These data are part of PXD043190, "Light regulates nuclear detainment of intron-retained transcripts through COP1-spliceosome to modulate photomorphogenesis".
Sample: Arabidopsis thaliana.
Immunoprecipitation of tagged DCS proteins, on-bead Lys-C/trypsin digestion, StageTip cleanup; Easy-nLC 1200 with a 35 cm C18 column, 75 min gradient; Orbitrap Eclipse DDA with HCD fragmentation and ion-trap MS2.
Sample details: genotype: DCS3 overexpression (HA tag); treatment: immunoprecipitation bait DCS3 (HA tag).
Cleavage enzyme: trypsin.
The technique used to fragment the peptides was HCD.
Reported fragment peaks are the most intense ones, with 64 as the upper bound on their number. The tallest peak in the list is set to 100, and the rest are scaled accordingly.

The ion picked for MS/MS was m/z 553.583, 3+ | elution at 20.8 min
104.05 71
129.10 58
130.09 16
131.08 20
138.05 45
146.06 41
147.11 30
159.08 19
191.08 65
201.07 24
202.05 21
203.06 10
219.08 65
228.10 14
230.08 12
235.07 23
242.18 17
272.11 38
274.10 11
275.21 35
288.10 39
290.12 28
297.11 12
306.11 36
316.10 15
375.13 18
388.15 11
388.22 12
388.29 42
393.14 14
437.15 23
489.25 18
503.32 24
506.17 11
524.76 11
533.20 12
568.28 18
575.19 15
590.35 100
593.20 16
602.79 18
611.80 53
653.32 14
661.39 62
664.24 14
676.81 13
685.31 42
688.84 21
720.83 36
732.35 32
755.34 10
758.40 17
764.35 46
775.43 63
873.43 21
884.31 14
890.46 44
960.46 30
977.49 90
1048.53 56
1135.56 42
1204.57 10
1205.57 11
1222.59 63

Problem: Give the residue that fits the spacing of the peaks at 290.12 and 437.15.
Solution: The separation is 147.03, consistent with methionine (M) with oxidation at residue mass 147.04.

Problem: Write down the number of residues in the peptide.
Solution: Number of residues: 16.

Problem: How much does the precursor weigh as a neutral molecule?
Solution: By the relation M = (m/z − 1.00728) × 3, M is 1657.727 Da.

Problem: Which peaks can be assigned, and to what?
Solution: 147.11 is y1, 275.21 is y2, 388.29 is y3, 503.32 is y4, 590.35 is y5, 661.39 is y6, 775.43 is y7, 388.22 is y7++, 890.46 is y8, 977.49 is y9, 489.25 is y9++, 1048.53 is y10, 524.76 is y10++, 1135.56 is y11, 568.28 is y11++, 1222.59 is y12, 611.80 is y12++, 685.31 is y13++, 720.83 is y14++, 764.35 is y15++, 219.08 is b2, 290.12 is b3, 437.15 is b4, 884.31 is b9, 129.10 is y1-H2O, 130.09 is y1-NH3, 758.40 is y7-NH3, 873.43 is y8-NH3, 960.46 is y9-NH3, 1204.57 is y12-H2O, 1205.57 is y12-NH3, 602.79 is y12-H2O++, 653.32 is y13-CH4SO++, 676.81 is y13-NH3++, 688.84 is y14-CH4SO++, 732.35 is y15-CH4SO++, 755.34 is y15-H2O++, 201.07 is b2-H2O, 272.11 is b3-H2O, 506.17 is b5-H2O, 593.20 is b6-H2O, 664.24 is b7-H2O, 191.08 is a2, 131.08 is internal-SA-CO, 159.08 is internal-SA, 203.06 is internal-SD, 230.08 is internal-DN, 235.07 is internal-M(ox)S, 242.18 is internal-LK, 274.10 is internal-ASD, 288.10 is internal-SAM(ox)-H2O, 306.11 is internal-SAM(ox), 388.15 is internal-ASDN, 393.14 is internal-SAM(ox)S, 104.05 is immonium M

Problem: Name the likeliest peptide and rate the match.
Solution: MSAM(ox)SSASDNASDLKK [99%]